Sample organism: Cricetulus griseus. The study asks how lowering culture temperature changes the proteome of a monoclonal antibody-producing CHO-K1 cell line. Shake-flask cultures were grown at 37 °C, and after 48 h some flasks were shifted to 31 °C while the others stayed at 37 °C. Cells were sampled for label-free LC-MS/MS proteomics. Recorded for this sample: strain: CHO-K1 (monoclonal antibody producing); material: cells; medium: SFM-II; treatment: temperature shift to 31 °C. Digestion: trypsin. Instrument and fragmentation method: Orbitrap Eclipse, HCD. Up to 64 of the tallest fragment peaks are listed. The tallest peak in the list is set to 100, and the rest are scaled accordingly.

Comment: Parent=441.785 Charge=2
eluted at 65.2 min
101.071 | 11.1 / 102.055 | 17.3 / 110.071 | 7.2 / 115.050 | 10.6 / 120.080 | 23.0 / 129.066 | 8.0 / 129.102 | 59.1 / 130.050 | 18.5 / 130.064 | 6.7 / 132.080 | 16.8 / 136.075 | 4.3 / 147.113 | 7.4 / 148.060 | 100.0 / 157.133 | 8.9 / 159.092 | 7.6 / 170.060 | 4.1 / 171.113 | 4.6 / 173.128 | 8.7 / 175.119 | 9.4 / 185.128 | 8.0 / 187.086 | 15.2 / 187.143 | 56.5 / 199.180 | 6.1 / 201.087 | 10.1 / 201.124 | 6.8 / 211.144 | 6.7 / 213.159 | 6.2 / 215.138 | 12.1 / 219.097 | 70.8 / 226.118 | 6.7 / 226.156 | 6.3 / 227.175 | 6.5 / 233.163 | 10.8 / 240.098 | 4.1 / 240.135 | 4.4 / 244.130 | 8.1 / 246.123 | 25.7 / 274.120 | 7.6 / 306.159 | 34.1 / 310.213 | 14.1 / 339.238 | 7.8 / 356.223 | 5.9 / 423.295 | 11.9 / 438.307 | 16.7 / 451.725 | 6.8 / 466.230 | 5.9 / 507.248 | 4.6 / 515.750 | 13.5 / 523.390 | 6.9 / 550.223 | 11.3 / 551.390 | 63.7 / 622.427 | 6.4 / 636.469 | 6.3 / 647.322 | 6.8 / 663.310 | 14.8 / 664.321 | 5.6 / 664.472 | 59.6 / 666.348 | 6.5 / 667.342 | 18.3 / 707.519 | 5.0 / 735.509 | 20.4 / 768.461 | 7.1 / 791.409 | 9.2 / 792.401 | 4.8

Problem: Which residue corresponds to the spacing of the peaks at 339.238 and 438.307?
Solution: Gap 99.069: valine (V), residue mass 99.068.

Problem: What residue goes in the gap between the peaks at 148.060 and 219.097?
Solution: The difference is 71.037, which corresponds to alanine (A), residue mass 71.037.

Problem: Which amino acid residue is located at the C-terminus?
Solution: Glutamate (E)

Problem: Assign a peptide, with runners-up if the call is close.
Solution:
  KPLVIIAE, 99%

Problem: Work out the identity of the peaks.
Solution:
Imm-E: 102.055
y(1)-H2O: 130.050
y(1): 148.060
y(2)-H2O: 201.087
b(4)-NH3++: 211.144
y(2): 219.097
b(2): 226.156
internal PLV: 310.213
b(3): 339.238
internal PLVI: 423.295
b(4): 438.307
b(5): 551.390
b(6): 664.472
a(7): 707.519
b(7): 735.509

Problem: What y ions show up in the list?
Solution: y1 and y2.

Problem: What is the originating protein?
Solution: 60 kDa heat shock protein, mitochondrial (HSPD1, P18687), residues 269 to 276 (shared; other genes: 2).